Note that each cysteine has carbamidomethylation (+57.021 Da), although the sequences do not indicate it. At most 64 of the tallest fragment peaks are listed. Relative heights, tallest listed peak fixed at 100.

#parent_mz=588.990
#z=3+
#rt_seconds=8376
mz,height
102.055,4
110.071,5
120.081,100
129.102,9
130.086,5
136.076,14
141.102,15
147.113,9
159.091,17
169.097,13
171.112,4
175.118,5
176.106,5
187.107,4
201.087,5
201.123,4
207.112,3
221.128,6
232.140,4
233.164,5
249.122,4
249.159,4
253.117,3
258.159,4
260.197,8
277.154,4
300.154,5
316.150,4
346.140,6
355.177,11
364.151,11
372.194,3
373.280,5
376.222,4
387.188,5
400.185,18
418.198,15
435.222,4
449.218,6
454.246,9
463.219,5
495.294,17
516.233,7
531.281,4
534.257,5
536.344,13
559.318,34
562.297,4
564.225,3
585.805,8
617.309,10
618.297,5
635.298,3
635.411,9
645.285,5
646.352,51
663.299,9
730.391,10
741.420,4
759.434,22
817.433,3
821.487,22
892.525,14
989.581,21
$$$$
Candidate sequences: {"FTDVAEIPAWVYLLK": "very strong, 99%"}
Mods: none | Explained intensity: 66% | Bonds covered: 13 of 14 | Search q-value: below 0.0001 | Protein match: Volume-regulated anion channel subunit LRRC8D (Lrrc8d, Q8BGR2) | Order not shown by the fragments: F1-T2
Peak assignments: y1 (147.113), y2 (260.197), y3 (373.280), y4 (536.344), y5 (635.411), y6 (821.487), y7 (892.525), y8 (989.581), y8(2+) (495.294), b2 (249.122), b3 (364.151), b4 (463.219), b5 (534.257), b6 (663.299), y1-18 (129.102), y1-17 (130.086), b3-18 (346.140), b6-18 (645.285), a2 (221.128), a4 (435.222), PA-28 internal (141.102), PA internal (169.097), VA internal (171.112), AE internal (201.087), YL-28 internal (249.159), YL internal (277.154), VAE internal (300.154), TDV internal (316.150), PAW internal (355.177), VYL internal (376.222), TDVA internal (387.188), WVY internal (449.218), PAWV internal (454.246), PAWVY internal (617.309), PAWVYL internal (730.391), imm. E (102.055), imm. F (120.081), imm. Y (136.076), imm. W (159.091)

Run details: This one is from Mus musculus. Conditions of this sample: genotype: wild type; material: kidney; extract: integral membrane fraction (carbonate-extracted); time: adult. Peptides were produced with trypsin as the protease.